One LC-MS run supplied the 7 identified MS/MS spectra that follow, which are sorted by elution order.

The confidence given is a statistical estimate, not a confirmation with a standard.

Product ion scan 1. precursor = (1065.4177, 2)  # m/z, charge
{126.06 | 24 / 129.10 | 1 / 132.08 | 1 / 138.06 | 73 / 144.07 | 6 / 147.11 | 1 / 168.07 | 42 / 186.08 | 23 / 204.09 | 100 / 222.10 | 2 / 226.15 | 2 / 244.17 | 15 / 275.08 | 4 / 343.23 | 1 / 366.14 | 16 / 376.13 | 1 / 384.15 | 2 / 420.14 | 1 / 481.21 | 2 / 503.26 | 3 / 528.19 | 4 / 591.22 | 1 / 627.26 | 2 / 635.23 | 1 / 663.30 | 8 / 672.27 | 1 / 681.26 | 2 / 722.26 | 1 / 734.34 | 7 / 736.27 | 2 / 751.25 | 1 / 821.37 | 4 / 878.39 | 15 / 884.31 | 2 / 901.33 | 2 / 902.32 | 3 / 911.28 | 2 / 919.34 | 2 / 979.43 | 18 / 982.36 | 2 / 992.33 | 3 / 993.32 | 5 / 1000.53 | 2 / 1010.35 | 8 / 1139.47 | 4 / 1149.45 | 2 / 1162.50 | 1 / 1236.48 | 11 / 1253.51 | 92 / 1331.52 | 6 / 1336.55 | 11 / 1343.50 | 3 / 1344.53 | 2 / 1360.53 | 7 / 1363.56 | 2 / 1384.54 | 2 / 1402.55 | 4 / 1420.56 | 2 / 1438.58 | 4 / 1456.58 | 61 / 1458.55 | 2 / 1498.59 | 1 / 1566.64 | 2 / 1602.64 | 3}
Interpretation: N[+876.3223]C[+57.0215]TGSAC[+57.0215]C[+57.0215]VPK - 0.90
Peak assignments: 129.10 = y1-H2O, 138.06 = HexNAc fragment oxonium, 144.07 = HexNAc fragment oxonium, 147.11 = y1, 168.07 = HexNAc-2H2O oxonium, 186.08 = HexNAc-H2O oxonium, 204.09 = HexNAc oxonium, 226.15 = y2-H2O, 244.17 = y2, 275.08 = b2, 343.23 = y3, 366.14 = HexHexNAc oxonium, 376.13 = b3, 420.14 = C[+57.0215]C[+57.0215]V internal, 481.21 = y9-H2O^2, 503.26 = y4, 528.19 = Hex2HexNAc oxonium, 591.22 = b6, 627.26 = Y0^2, 663.30 = y5, 734.34 = y6, 751.25 = b7, 821.37 = y7, 878.39 = y8, 911.28 = b8, 979.43 = y9, 982.36 = a9, 992.33 = b9-H2O, 993.32 = b9-NH3, 1010.35 = b9, 1139.47 = y10, 1253.51 = Y0, 1456.58 = Y1, 1602.64 = Y1+Fuc

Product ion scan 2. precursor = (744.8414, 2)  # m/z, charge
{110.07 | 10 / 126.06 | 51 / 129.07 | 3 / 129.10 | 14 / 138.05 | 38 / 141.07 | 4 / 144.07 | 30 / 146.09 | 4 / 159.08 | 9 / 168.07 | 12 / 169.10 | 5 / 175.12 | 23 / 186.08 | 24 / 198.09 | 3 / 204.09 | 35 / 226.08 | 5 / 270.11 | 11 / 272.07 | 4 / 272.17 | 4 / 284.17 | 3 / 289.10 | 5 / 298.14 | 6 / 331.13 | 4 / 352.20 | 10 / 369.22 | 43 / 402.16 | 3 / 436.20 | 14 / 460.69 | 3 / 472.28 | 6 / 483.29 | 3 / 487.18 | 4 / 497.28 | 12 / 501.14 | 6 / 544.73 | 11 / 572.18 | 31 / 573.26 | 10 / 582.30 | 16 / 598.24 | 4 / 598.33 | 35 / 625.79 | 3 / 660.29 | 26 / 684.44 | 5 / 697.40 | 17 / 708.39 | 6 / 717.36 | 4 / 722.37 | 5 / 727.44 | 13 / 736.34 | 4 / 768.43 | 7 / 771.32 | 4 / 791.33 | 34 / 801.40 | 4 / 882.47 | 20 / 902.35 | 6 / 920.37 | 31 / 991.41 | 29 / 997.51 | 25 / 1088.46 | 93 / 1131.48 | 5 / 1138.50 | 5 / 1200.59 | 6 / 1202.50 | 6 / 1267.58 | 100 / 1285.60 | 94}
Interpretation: QC[+57.0215]DNAVT[+203.0794]QPPR - 0.90
Peak assignments: 138.05 = HexNAc fragment oxonium, 144.07 = HexNAc fragment oxonium, 168.07 = HexNAc-2H2O oxonium, 175.12 = y1, 186.08 = HexNAc-H2O oxonium, 204.09 = HexNAc oxonium, 272.07 = b2-NH3, 272.17 = y2, 289.10 = b2, 352.20 = y3-NH3, 369.22 = y3, 497.28 = y4, 501.14 = b4-NH3, 572.18 = b5-NH3, 598.33 = y5, 697.40 = y6, 768.43 = y7, 771.32 = b7-H2O, 882.47 = y8, 997.51 = y9, 1285.60 = Y0

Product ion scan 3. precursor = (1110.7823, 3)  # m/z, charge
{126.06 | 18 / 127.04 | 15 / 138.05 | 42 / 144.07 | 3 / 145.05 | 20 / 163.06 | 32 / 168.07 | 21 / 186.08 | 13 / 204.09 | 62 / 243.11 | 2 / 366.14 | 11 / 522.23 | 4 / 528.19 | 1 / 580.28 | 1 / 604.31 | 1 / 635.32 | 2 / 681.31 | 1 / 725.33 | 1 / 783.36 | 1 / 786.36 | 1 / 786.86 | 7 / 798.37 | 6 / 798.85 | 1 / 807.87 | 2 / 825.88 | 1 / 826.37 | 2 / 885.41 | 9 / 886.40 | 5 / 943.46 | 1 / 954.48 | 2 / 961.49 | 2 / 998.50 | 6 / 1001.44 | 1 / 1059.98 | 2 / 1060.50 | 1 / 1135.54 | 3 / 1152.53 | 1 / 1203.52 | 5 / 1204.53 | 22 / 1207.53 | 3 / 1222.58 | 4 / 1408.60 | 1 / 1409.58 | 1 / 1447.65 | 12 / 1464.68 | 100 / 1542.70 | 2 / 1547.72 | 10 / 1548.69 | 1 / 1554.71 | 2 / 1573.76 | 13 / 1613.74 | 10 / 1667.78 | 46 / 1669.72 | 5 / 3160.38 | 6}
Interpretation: N[+1864.6342]QSHISYLSC[+57.0215]QK picked at isotope +1 - 0.90
Peak assignments: 138.05 = HexNAc fragment oxonium, 144.07 = HexNAc fragment oxonium, 168.07 = HexNAc-2H2O oxonium, 186.08 = HexNAc-H2O oxonium, 204.09 = HexNAc oxonium, 243.11 = b2, 366.14 = HexHexNAc oxonium, 522.23 = y4, 528.19 = Hex2HexNAc oxonium, 580.28 = b5, 635.32 = y5, 798.37 = y6, 885.41 = y7, 943.46 = b8, 998.50 = y8, 1135.54 = y9, 1222.58 = y10, 1464.68 = Y0, 1667.78 = Y1

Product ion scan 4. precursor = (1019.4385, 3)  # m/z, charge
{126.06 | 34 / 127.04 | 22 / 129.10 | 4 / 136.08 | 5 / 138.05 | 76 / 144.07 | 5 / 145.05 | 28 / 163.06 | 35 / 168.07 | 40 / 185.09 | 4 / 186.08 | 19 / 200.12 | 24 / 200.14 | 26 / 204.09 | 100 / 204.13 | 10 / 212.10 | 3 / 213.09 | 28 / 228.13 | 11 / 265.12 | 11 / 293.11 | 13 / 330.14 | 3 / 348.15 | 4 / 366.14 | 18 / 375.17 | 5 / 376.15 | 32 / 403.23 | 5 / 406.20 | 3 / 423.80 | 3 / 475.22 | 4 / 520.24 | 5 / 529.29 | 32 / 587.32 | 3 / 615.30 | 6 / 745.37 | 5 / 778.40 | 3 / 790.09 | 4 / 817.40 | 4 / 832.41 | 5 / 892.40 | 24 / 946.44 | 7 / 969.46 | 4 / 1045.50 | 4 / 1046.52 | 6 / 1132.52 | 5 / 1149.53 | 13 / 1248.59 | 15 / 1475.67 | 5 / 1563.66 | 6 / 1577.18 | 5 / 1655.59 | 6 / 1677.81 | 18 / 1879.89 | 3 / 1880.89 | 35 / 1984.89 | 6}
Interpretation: EYINIVN[+1378.4757]SSEPIDGK - 0.90
Peak assignments: 129.10 = y1-H2O, 136.08 = immonium Y, 138.05 = HexNAc fragment oxonium, 144.07 = HexNAc fragment oxonium, 168.07 = HexNAc-2H2O oxonium, 186.08 = HexNAc-H2O oxonium, 200.14 = IN-CO internal, 204.09 = HexNAc oxonium, 204.13 = y2, 228.13 = IN internal, 265.12 = a2, 293.11 = b2, 366.14 = HexHexNAc oxonium, 406.20 = b3, 520.24 = b4, 529.29 = y5, 615.30 = b5-H2O, 745.37 = y7, 832.41 = y8, 946.44 = y9, 1045.50 = y10, 1132.52 = b10-NH3, 1149.53 = b10, 1677.81 = Y0, 1880.89 = Y1

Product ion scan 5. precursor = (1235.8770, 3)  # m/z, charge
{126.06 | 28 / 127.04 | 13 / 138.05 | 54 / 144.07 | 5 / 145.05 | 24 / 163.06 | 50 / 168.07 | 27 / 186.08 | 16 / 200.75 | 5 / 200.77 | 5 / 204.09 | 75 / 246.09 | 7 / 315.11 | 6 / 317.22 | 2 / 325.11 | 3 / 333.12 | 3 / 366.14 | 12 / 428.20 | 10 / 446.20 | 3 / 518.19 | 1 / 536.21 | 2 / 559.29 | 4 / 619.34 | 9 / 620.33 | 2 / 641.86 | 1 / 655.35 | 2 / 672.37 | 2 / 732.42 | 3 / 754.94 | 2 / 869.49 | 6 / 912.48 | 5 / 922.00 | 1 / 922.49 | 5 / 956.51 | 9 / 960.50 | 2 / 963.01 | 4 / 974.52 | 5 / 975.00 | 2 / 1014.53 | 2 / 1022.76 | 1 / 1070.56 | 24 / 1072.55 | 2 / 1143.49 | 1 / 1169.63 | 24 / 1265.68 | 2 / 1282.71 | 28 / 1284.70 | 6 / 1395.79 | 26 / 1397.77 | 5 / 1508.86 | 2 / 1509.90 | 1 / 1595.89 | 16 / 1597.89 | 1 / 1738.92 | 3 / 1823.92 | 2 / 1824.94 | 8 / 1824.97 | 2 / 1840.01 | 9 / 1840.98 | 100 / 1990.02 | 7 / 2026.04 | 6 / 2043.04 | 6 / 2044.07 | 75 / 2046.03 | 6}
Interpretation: N[+1864.6342]MSIILVNSHISTNGIK - 0.90
Peak assignments: 138.05 = HexNAc fragment oxonium, 144.07 = HexNAc fragment oxonium, 168.07 = HexNAc-2H2O oxonium, 186.08 = HexNAc-H2O oxonium, 204.09 = HexNAc oxonium, 246.09 = b2, 315.11 = b3-H2O, 317.22 = y3, 333.12 = b3, 366.14 = HexHexNAc oxonium, 428.20 = b4-H2O, 446.20 = b4, 559.29 = b5, 619.34 = y6, 641.86 = y12^2, 655.35 = b12^2, 672.37 = b6, 732.42 = y7, 754.94 = y14^2, 869.49 = y8, 956.51 = y9, 1070.56 = y10, 1169.63 = y11, 1265.68 = y12-NH3, 1282.71 = y12, 1395.79 = y13, 1508.86 = y14, 1595.89 = y15, 1840.98 = Y0, 2044.07 = Y1

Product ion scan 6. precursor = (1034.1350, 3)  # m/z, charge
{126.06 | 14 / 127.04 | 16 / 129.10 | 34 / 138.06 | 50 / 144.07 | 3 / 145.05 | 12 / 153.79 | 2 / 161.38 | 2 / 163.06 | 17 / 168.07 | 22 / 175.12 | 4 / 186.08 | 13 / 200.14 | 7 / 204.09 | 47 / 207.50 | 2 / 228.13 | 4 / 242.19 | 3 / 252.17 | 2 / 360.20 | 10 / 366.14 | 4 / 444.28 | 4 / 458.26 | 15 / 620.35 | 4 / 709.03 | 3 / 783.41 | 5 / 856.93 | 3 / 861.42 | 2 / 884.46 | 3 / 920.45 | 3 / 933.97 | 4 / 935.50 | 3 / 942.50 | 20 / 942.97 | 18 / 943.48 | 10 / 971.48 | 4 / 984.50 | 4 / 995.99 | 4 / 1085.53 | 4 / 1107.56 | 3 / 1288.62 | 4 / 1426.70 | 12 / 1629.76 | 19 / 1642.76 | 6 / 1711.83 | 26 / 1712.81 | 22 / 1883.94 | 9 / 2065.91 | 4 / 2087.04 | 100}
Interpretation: LKTDPMLN[+1216.4229]STYFLGQR - 0.90
Peak assignments: 138.06 = HexNAc fragment oxonium, 144.07 = HexNAc fragment oxonium, 168.07 = HexNAc-2H2O oxonium, 175.12 = y1, 186.08 = HexNAc-H2O oxonium, 200.14 = LN-CO internal, 204.09 = HexNAc oxonium, 228.13 = LN internal, 242.19 = b2, 360.20 = y3, 366.14 = HexHexNAc oxonium, 458.26 = b4, 620.35 = y5, 783.41 = y6, 884.46 = y7, 942.50 = Y0^2, 971.48 = y8, 1085.53 = y9, 1426.70 = y12, 1642.76 = y14, 1883.94 = Y0, 2087.04 = Y1

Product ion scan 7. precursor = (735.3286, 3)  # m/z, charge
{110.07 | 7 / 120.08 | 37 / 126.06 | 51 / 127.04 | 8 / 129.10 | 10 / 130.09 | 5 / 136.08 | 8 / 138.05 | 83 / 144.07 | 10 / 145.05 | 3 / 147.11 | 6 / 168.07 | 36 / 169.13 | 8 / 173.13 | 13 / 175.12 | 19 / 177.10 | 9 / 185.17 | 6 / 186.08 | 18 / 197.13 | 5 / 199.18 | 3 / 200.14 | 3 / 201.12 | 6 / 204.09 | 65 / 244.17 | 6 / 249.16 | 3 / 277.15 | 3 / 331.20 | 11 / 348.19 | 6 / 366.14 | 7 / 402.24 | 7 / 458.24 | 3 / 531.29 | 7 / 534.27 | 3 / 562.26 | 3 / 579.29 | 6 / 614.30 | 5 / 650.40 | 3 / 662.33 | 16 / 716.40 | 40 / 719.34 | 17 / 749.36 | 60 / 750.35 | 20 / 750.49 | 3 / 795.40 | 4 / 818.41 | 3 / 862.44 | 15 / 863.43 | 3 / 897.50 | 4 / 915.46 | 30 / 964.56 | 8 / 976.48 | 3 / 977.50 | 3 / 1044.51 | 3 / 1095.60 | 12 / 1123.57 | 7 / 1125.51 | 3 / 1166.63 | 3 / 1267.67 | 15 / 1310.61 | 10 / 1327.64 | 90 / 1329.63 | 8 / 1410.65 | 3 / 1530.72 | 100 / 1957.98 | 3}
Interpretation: GFFNISMENIR with an N-glycan of about 876 Da, composition not settled - 0.90
Peak assignments: 120.08 = immonium F, 138.05 = HexNAc fragment oxonium, 144.07 = HexNAc fragment oxonium, 168.07 = HexNAc-2H2O oxonium, 173.13 = IS-CO internal, 175.12 = y1, 177.10 = a2, 186.08 = HexNAc-H2O oxonium, 201.12 = IS internal, 204.09 = HexNAc oxonium, 366.14 = HexHexNAc oxonium, 402.24 = y3, 531.29 = y4, 562.26 = b5-NH3, 579.29 = b5, 662.33 = y5, 749.36 = y6, 862.44 = y7, 976.48 = y8, 1123.57 = y9, 1327.64 = Y0, 1530.72 = Y1

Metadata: The sample material stems from Apis mellifera. The study asks why honey bees selected for royal jelly production raise far more queens, focusing on sensory differences in nurse bees. Antennal proteomes of nurse bees from unselected Italian bees and royal jelly bees (3 colonies each) were compared by label-free quantification. Proteolysis: trypsin. MS used: Q Exactive.